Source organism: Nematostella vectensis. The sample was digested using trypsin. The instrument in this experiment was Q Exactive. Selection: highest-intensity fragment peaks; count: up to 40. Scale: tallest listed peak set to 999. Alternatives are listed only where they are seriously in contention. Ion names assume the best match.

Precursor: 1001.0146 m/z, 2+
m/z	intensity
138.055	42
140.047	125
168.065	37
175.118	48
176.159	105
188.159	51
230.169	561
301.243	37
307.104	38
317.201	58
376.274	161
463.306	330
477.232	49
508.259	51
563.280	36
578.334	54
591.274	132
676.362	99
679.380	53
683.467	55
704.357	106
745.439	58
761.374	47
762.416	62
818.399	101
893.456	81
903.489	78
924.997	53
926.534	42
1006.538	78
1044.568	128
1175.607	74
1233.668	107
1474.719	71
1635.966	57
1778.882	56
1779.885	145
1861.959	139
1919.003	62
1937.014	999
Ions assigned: 376.27 = y(1); 463.31 = y(2); 578.33 = y(3); 679.38 = y(4); 317.20 = b(1); 477.23 = b(2); 591.27 = b(3); 704.36 = b(4); 761.37 = b(5); 818.40 = b(6); 1044.57 = b(8); 1175.61 = b(9); 762.42 = y(5)-CH4SO; 893.46 = y(6)-CH4SO; 1006.54 = y(7)-CH4SO; 1233.67 = y(10)-CH4SO; 1474.72 = b(12)-CH4SO; 563.28 = a(3); 676.36 = a(4); 230.17 = tag ion
Match: (tmt)-SC(cam)NIGGIIMM(ox)TDSK(tmt), probability 0.95
PTMs: a TMT 6/10/11-plex tag on the N-terminus, carbamidomethylation on C2, oxidation on M10 and a TMT 6/10/11-plex tag on K14; Elemental formula: C77[13C]8H147N19[15N]2O27S3; Calculated monoisotopic mass: 2000.0147 Da; Precursor error: -0.0 ppm; Bonds covered: 12 of 13; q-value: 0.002; Observed mass: 2000.015 Da; Residues the ladder does not order: none